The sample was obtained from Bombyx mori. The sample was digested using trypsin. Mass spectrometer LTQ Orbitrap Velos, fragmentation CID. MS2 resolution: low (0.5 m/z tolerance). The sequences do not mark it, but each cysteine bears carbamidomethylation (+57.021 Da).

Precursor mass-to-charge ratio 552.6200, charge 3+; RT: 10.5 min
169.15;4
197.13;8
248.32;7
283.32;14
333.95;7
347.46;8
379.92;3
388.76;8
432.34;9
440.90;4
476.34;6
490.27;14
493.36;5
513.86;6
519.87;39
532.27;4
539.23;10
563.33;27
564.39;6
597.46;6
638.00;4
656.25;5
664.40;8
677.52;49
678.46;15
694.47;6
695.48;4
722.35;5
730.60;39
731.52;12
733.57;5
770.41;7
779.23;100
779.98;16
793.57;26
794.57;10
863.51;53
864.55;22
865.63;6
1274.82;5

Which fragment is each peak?
- y2 +TK, 248.32
- y3 +V, 347.46
- y4 +E, 476.34
- y5 +S, 563.33
- y6 +N, 677.52
- y7 +W, 863.51
- y7++, 432.34
- y9++ +AE, 532.27
- y11 +PN, 1274.82
- y11++, 638.00
- y13++ +GK, 730.60
- y14++ +P, 779.23
- y14+++, 519.87
- b2 +VP, 197.13
- b7, 664.40
- b8 +E, 793.57
- b9++ +W, 490.27
- a2, 169.15
- y5 iso1, 564.39
- y6 iso1, 678.46
- b8 iso1, 794.57
- y7 iso1, 864.55

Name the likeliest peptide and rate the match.
VPGKPNAEWNSEVTK
How sure: almost certain, 99%

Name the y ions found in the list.
y2, y3, y4, y5, y6, y7, y9, y11, y13 and y14.

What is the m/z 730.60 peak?
The identity of the m/z 730.60 peak is y13++: the last 13 residues (GKPNAEWNSEVTK), charge 2+.